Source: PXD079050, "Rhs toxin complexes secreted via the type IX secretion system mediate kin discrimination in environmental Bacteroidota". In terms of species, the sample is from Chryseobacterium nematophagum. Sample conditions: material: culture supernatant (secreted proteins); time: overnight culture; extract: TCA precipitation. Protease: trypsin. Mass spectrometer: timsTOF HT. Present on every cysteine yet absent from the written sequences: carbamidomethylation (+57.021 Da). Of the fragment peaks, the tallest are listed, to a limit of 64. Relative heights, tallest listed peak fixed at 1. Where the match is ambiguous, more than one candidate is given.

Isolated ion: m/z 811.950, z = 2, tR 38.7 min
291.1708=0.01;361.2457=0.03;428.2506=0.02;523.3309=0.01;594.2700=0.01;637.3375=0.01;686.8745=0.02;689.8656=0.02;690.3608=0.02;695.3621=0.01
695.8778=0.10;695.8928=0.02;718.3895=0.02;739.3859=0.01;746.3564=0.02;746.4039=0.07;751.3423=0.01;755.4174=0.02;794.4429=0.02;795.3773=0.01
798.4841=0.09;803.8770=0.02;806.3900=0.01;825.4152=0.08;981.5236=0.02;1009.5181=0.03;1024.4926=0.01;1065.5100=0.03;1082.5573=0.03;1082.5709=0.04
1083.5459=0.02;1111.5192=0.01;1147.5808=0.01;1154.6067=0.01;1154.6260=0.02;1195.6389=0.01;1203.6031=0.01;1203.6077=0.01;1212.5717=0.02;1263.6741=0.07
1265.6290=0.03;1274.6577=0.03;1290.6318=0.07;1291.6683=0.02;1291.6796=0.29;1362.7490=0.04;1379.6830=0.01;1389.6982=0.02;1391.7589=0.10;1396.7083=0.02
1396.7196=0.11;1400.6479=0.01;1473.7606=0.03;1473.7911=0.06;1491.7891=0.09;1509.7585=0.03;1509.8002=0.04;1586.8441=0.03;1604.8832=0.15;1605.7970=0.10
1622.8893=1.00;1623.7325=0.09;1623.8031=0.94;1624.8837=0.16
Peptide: LLNSITRPGSDHVTL, probability 99%
PTMs: none
Elemental formula: C70H119N21O23
Calculated mass: 1621.8788 Da
Share of listed intensity explained: 49%
Ions assigned:
ion	m/z
y8	825.4152
y9 +R	981.5236
y10 +T	1082.5573
y11 +I	1195.6389
y13 +NS	1396.7196
y14 +L	1509.8002
y14++	755.4174
b4	428.2506
b7 +ITR	798.4841
b11	1154.6260
b12 +H	1291.6796
b13++ +V	695.8778
b14 +T	1491.7891
b14++	746.4039
y12-NH3	1265.6290
y13-NH3	1379.6830
y13-H2O++	689.8656
y13-NH3++	690.3608
b5-H2O	523.3309
b12-NH3	1274.6577
b12-H2O++	637.3375
b13-H2O++	686.8745
b14-H2O	1473.7911
prec	1622.8893